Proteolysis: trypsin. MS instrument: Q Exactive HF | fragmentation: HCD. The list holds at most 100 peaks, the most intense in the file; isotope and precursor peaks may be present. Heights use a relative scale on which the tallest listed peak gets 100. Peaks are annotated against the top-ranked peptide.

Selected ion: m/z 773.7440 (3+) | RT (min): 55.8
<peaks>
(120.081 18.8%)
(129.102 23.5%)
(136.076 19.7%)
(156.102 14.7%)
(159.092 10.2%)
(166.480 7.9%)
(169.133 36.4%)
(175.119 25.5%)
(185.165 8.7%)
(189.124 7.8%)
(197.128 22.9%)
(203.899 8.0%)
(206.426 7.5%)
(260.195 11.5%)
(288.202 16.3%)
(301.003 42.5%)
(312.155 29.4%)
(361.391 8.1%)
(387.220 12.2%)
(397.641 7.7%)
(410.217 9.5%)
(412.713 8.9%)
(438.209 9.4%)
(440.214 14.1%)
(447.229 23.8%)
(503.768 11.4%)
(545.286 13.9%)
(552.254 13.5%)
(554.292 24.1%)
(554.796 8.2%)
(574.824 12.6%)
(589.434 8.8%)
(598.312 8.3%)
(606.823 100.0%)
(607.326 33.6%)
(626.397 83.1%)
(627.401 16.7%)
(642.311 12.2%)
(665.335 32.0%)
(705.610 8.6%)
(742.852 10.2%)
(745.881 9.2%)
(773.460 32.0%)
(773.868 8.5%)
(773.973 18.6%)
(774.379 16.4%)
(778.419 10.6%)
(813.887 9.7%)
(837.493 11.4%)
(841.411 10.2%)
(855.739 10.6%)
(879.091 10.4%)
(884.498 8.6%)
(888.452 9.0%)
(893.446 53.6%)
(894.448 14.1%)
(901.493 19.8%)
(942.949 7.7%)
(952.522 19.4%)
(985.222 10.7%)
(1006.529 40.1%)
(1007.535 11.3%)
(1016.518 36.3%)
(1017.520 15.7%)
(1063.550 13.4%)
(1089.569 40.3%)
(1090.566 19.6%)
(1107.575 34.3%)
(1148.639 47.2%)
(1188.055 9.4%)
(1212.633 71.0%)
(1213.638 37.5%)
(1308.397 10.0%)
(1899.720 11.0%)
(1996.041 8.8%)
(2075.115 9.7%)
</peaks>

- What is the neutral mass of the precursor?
  2318.210 Da, i.e. (m/z − 1.00728) × 3.

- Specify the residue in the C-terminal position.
  Arginine, written R.

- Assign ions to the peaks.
  169.133 internal-PV-CO; 175.119 y(1); 197.128 internal-PV; 288.202 y(2); 312.155 internal-PVD; 387.220 y(6) 2+; 410.217 a(4); 438.209 b(4); 440.214 internal-PVDQ; 447.229 b(8) 2+; 503.768 b(9) 2+; 545.286 b(10)-H2O 2+; 552.254 b(5); 554.292 b(10) 2+; 554.796 b(10) 2+ isotope; 574.824 y(10)-CH4SO 2+; 598.312 y(10)-NH3 2+; 606.823 y(10) 2+; 607.326 y(10) 2+ isotope; 626.397 y(5); 627.401 y(5) isotope; 665.335 b(6); 778.419 b(7); 837.493 y(7)-CH4SO; 893.446 b(8); 894.448 b(8) isotope; 901.493 y(7); 952.522 y(8)-CH4SO; 1006.529 b(9); 1007.535 b(9) isotope; 1016.518 y(8); 1017.520 y(8) isotope; 1089.569 b(10)-H2O; 1090.566 b(10)-H2O isotope; 1107.575 b(10); 1148.639 y(10)-CH4SO; 1212.633 y(10); 1213.638 y(10) isotope

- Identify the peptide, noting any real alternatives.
  1) TAQHNILDLTPVDQM(+15.99)PIQLR - 0.99